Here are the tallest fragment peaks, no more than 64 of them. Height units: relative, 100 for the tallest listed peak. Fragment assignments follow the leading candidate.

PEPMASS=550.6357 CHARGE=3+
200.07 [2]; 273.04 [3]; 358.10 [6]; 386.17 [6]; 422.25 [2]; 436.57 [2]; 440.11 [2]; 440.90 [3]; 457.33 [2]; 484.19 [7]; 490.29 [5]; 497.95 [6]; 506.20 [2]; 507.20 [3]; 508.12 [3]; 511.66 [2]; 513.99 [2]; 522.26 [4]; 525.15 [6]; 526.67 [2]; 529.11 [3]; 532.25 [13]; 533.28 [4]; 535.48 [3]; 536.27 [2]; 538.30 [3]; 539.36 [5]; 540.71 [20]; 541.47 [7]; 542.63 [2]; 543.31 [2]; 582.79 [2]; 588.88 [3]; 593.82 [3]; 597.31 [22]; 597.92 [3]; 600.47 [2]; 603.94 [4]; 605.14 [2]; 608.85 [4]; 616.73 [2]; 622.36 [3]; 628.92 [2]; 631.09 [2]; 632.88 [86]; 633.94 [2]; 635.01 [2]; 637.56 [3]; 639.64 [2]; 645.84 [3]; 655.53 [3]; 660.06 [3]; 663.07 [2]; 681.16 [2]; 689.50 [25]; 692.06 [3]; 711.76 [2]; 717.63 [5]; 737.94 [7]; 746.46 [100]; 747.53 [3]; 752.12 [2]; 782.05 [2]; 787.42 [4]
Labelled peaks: 540.71 [y9^2]; 597.31 [y10^2 +L]; 632.88 [y11^2 +A]; 689.50 [y12^2 +I]; 746.46 [y13^2 +N]; 273.04 [b3 +SAN]; 386.17 [b4 +I]; 457.33 [b5 +A]; 532.25 [y9-NH3^2 or y9-H2O^2]
ID: SANIALISYIDGEKR - high
Modifications: none; Formula: C72H120N20O24; Error: +4.1 ppm; Intensity explained: 61%; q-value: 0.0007; Measured neutral mass: 1648.885 Da

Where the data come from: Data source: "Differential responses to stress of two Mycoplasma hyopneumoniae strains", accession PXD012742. Organisms in this study: Mesomycoplasma hyopneumoniae J and Mesomycoplasma hyopneumoniae 7448. Experimental condition: strain: 7448; treatment: control (no stress). Protein cleavage by trypsin. Precursors were fragmented using CID; instrument: LTQ Orbitrap Elite. Expect fragment mass errors of up to 0.5 m/z.